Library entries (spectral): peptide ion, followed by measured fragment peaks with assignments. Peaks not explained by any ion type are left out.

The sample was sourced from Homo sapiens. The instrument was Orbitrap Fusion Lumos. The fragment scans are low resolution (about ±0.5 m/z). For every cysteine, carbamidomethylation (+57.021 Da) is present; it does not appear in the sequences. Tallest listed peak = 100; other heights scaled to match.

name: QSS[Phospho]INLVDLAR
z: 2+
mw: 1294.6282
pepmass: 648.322
mz: [175.21,216.19,285.27,383.11,398.22,474.32,491.83,599.40,610.30,686.57,800.48,913.59,982.62,1069.76,1080.60]
intensity: [23,39,26,21,26,81,58,51,42,68,100,47,49,30,25]
assignment: ["y1","b2","b3-H3PO4","b3","b4-H3PO4","y4","y9-H3PO4++","p-H3PO4++","b5","y6","y7","y8","y9-H3PO4","y10-H3PO4","y9"]
ID confidence: good
Other candidates: QS[Phospho]SINLVDLAR (speculative)